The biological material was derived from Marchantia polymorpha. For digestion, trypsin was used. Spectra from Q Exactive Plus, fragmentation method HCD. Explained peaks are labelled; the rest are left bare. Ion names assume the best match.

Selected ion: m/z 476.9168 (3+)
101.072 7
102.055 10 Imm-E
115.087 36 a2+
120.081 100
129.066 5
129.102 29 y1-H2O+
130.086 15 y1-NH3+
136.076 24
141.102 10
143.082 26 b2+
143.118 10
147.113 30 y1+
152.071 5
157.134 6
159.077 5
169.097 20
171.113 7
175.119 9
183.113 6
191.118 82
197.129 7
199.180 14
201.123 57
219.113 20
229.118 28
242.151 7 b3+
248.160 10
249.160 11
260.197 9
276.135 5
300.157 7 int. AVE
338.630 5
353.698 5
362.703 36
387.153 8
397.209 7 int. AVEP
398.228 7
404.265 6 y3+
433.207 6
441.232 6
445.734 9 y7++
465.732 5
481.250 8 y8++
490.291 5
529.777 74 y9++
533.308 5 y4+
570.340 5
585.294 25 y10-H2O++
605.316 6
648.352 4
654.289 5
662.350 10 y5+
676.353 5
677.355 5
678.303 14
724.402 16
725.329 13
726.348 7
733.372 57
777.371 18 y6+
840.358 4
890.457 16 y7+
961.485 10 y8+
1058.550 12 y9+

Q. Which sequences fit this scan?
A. AAVEPALDEETRK 99%

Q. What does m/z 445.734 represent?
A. m/z 445.734 is identified as y7++, representing the last 7 residues (LDEETRK), charge 2+.

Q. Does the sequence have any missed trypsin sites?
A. After R12; 1 in total.

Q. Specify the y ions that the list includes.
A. y1, y3, y4, y5, y6, y7, y8 and y9.